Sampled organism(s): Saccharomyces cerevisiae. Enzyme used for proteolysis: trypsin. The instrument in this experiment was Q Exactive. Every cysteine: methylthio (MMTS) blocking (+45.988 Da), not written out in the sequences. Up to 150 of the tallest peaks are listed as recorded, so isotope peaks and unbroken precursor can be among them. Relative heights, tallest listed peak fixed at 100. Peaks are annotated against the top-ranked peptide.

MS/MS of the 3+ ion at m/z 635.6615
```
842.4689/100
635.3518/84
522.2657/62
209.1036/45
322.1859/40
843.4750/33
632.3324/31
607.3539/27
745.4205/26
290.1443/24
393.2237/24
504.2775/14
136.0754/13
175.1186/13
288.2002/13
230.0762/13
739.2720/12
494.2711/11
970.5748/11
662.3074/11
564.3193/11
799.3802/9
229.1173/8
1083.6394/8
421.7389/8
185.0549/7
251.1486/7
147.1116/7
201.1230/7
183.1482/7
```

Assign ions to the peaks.
- imm(Y), 136.0754
- y(1), 175.1186
- b(2), 230.0762
- y(2), 288.2002
- y(7)²⁺, 421.7389
- y(4), 504.2775
- y(5), 632.3324
- y(6), 745.4205
- y(7), 842.4689
- y(7)+i, 843.4750
- y(8), 970.5748
- y(9), 1083.6394

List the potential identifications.
DNADDKYIKPLQSEIR
P(correct): 99%

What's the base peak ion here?
Ion y(7) is the peak at m/z 842.4689: the last 7 residues (PLQSEIR), charge 1+.

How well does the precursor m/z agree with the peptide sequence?
A theoretical m/z of 635.6619 puts the error at -0.7 ppm.

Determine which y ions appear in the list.
y1, y2, y4, y5, y6, y7, y8 and y9.